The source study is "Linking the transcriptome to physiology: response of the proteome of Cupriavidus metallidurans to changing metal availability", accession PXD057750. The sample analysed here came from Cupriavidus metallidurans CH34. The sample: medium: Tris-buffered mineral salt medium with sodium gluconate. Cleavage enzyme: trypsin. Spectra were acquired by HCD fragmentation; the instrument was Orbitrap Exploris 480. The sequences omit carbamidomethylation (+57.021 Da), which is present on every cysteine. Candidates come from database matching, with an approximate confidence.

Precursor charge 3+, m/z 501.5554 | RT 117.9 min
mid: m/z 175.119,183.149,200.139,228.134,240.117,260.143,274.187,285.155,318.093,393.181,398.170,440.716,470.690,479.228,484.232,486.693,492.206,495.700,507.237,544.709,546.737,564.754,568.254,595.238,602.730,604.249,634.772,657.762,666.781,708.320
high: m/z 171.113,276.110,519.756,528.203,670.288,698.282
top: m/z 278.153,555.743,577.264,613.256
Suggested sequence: GLNLDFPLSDDMK plus a calcium ion in place of two protons (+37.947 Da), site not determined (0.90)
Neutral mass: 1501.644 Da
What each peak is: 171.113 -> b2, 260.143 -> y2-H2O, 278.153 -> y2, 285.155 -> b3, 318.093 -> int. SDD, 393.181 -> y3, 595.238 -> y5, 666.781 -> y11++, 670.288 -> a6, 698.282 -> b6, 708.320 -> y6